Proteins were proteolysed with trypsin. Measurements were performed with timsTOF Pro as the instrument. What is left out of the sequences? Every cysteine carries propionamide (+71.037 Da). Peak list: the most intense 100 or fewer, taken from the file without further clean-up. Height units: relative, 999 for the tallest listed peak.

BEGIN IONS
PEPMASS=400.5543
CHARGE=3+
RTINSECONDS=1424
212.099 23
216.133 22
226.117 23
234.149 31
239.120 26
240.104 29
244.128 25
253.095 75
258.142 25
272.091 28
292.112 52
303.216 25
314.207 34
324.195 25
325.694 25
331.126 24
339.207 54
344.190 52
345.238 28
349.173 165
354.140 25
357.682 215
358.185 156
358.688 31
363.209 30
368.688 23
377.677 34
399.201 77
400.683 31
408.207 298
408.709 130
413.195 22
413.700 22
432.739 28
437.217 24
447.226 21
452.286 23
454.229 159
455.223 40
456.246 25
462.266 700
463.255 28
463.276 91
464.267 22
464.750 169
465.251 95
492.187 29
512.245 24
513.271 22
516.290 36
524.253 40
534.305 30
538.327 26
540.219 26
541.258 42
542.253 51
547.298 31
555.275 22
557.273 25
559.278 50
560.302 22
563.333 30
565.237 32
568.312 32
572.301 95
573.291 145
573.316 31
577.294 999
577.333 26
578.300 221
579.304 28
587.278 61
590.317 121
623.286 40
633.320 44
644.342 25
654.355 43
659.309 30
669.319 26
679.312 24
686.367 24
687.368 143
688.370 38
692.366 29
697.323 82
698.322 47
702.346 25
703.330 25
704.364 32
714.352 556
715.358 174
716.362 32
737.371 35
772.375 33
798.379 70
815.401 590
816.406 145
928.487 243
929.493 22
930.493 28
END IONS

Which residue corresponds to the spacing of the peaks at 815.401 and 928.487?
Subtraction gives 113.086, which matches the residue mass of leucine or isoleucine (L/I) (113.084).

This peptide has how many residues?
11 residues.

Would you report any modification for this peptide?
Modifications to report: none.

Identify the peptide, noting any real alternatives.
ASILTHDSSIR [near certain]

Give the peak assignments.
253.095 -> internal HD, 314.207 -> internal SIL, 349.173 -> y6-NH3^2, 354.140 -> internal THD, 357.682 -> y6^2, 358.185 -> y6^2 iso1, 358.688 -> y6^2 iso2, 408.207 -> y7^2, 408.709 -> y7^2 iso1, 462.266 -> y4, 464.750 -> y8^2, 465.251 -> y8^2 iso1, 513.271 -> b10^2, 559.278 -> y5-H2O, 577.294 -> y5, 578.300 -> y5 iso1, 579.304 -> y5 iso2, 697.323 -> y6-NH3, 698.322 -> y6-NH3 iso1, 714.352 -> y6, 715.358 -> y6 iso1, 716.362 -> y6 iso2, 798.379 -> y7-NH3, 815.401 -> y7, 816.406 -> y7 iso1, 928.487 -> y8, 929.493 -> y8 iso1

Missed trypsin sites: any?
None.

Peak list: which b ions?
b10.

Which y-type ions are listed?
y4, y5, y6, y7 and y8.

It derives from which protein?
Fibrinogen gamma chain (FGG, P02679), residues 124 to 134.